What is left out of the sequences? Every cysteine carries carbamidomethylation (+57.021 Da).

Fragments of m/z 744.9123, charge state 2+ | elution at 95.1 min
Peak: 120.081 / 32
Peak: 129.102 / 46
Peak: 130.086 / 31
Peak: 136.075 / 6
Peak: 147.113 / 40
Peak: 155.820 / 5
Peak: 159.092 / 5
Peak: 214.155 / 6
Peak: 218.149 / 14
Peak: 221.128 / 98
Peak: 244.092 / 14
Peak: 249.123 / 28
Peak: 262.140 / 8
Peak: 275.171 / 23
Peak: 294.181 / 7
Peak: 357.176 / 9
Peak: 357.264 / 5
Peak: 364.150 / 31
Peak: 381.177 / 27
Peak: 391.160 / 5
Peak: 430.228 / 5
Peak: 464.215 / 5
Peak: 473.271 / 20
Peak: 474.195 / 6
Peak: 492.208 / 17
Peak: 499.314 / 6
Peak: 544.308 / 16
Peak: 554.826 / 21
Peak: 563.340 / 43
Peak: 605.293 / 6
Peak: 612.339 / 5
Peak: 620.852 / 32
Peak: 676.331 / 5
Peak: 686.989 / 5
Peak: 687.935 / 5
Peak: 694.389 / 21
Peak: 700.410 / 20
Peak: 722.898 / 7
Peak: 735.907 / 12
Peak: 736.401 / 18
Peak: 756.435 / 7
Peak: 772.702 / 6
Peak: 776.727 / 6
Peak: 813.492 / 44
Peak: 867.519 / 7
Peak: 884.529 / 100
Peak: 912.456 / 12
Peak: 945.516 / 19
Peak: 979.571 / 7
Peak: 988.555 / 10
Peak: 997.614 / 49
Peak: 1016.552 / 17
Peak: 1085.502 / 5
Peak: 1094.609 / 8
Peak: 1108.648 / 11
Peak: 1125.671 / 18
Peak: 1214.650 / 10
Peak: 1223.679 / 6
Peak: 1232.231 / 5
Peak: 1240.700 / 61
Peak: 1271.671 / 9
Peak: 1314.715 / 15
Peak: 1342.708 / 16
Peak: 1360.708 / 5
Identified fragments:
ion	m/z
y1	147.11
y2	218.15
y3	275.17
y5	473.27
y6	544.31
y7	700.41
y8	813.49
y9	884.53
y10	997.61
y10++	499.31
y11	1125.67
y11++	563.34
y12	1240.70
y12++	620.85
y13++	694.39
b2	249.12
b3	364.15
b4	492.21
b5	605.29
b6	676.33
b8	945.52
b9	1016.55
b11	1214.65
b12	1271.67
b13	1342.71
y1-H2O	129.10
y1-NH3	130.09
y11-NH3	1108.65
y11-NH3++	554.83
y12-NH3	1223.68
y12-NH3++	612.34
b4-H2O	474.20
a2	221.13
a4	464.22
a9	988.56
a13	1314.72
precursor-H2O++	735.91
precursor-NH3++	736.40
int DQ	244.09
int DQL	357.18
int FDQ	391.16
imm. F	120.08
Proposed peptide: TFDQLALRAPTGAK
Chance of being right: 0.99
Modified residues: none; Calculated monoisotopic mass: 1487.8096 Da; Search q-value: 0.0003; Protein match: Large ribosomal subunit protein eL18 (LOC113498215, A0A7E5W030); Position in protein: 647-660; Protein's organism: Trichoplusia ni; Measured neutral mass: 1487.810 Da; Peptide ends: one end was not made by the enzyme; Residues the ladder does not order: P10-T11

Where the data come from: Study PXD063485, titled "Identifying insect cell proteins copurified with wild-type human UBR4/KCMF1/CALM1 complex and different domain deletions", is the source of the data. Taxon: Trichoplusia ni. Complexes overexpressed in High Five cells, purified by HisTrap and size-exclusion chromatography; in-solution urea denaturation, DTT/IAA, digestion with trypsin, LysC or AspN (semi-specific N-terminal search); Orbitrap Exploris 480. The sample: strain: High Five cells; material: purified recombinant human UBR4/KCMF1/CALM1 complex with copurified insect proteins; extract: HisTrap affinity and size-exclusion purification. Digestion of the proteins employed trypsin. MS instrument: Orbitrap Exploris 480 | fragmentation: HCD.